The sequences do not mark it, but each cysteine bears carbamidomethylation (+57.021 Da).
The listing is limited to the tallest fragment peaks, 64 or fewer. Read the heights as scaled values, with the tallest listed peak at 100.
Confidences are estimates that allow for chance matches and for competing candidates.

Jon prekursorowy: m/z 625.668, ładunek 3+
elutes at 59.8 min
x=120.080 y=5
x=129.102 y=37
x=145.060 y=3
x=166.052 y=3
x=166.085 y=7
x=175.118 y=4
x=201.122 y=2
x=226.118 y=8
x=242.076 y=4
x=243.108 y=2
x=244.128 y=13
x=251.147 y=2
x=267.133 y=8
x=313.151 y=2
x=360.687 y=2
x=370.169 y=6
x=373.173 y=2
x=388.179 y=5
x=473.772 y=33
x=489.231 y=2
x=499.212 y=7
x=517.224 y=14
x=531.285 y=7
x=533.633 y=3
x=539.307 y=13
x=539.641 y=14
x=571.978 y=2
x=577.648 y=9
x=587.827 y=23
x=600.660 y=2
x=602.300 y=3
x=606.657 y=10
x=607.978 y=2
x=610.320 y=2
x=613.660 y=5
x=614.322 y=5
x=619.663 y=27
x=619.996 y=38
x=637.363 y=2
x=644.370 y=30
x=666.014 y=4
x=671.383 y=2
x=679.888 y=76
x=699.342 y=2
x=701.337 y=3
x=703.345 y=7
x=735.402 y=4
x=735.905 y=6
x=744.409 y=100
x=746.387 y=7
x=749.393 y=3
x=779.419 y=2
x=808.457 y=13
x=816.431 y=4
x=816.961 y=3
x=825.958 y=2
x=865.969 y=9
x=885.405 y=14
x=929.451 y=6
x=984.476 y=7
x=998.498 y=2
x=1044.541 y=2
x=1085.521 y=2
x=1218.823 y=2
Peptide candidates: {"GSDKEAILDIITSRSNR": 0.99}
Modifications: none
Formula: C77H135N25O29
Theoretical neutral mass: 1873.9858 Da
Matched intensity: 77%
From protein: Annexin A6 (ANXA6, P08133)
Neutral mass: 1873.982 Da
Peak labels: 744.409 y_13++, 679.888 y_12++, 619.996 prec-NH3+++, 473.772 y_8++, 644.370 y_11++, 619.663 prec-H2O+++, 587.827 y_10++, 539.641 y_14+++ iso1, 517.224 b_5, 808.457 y_14++, 244.128 int(DK), 539.307 y_14+++, 606.657 y_16+++, 577.648 y_15+++, 865.969 y_15++, 531.285 y_9++, 703.345 y_6-NH3, 499.212 b_5-H2O, 735.905 y_13-H2O++ iso1, 929.451 b_9, 370.169 b_4-H2O, 388.179 b_4, 735.402 y_13-H2O++, 175.118 y_1, 242.076 b_3-H2O, 816.431 y_7-NH3, 602.300 y_5-NH3, 701.337 b_7, 145.060 b_2, 489.231 a_5, 1044.541 y_9-NH3, 360.687 y_6++

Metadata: organism=Homo sapiens. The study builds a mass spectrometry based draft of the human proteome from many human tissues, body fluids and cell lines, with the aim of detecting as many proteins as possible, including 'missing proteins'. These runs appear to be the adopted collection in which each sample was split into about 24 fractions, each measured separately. Fragmentation technique: HCD.